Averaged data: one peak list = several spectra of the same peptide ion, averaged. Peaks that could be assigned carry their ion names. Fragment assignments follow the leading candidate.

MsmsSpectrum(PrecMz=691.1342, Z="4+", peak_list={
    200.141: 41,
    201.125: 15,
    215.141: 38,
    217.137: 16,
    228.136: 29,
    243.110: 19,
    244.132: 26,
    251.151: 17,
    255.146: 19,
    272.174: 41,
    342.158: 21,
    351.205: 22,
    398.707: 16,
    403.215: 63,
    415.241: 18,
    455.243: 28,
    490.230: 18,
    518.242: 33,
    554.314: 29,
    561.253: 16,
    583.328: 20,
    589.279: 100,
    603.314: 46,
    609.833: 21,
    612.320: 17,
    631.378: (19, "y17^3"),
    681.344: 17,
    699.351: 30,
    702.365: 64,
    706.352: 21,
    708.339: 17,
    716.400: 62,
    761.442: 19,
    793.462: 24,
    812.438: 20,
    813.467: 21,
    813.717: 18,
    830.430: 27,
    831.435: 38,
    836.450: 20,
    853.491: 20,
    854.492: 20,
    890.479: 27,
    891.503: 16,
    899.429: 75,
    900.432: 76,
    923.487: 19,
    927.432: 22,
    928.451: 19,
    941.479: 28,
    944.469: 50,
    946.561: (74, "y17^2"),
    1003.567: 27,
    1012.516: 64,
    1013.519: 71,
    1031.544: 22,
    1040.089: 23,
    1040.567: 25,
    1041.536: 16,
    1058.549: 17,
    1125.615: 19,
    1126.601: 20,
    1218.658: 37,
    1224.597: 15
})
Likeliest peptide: LADDVGIWPLVVIRGDVHYVQIGAR
Estimated probability: 0.60
Next best: another sequence or form [0.40]

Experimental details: The sample originates from Escherichia coli. Fragmentation mode: HCD.